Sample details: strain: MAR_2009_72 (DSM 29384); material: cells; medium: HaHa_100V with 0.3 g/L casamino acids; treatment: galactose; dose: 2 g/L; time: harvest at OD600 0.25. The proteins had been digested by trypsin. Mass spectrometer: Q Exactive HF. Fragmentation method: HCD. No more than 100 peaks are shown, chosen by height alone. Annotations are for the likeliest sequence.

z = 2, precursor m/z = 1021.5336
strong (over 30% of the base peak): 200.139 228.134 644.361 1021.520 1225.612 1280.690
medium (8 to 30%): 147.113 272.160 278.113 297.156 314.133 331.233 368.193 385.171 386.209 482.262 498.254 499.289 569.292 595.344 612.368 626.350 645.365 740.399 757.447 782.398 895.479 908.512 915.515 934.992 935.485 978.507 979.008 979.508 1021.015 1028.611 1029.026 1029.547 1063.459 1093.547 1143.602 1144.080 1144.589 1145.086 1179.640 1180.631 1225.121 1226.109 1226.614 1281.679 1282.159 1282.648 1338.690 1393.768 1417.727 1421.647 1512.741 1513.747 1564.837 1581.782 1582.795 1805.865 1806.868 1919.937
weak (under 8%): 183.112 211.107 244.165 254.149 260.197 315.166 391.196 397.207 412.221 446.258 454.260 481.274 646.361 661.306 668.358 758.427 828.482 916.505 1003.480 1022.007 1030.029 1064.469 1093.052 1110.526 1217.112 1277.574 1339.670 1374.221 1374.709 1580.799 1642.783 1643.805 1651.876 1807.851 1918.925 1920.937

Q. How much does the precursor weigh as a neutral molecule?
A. The value is 2041.053 Da, the product of (m/z − 1.00728) and 2.

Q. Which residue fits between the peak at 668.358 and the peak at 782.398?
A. gap=114.040; residue=asparagine (N); residue mass=114.043

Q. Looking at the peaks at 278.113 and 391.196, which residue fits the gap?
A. With a residue mass of 113.084, leucine or isoleucine (L/I) matches the gap of 113.083.

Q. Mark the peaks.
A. y1 (147.113), y3 (397.207), y5 (569.292), y6 (668.358), y7 (782.398), y8 (895.479), y11 (1179.640), y12 (1280.690), y13 (1393.768), y15 (1564.837), y16 (1651.876), b2 (278.113), b3 (391.196)

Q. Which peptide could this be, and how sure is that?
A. YNLSGNLTGNLLNVTASYK
P(correct): 99%

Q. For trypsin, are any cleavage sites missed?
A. Zero missed sites.

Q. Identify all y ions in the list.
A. y1, y3, y5, y6, y7, y8, y11, y12, y13, y15 and y16.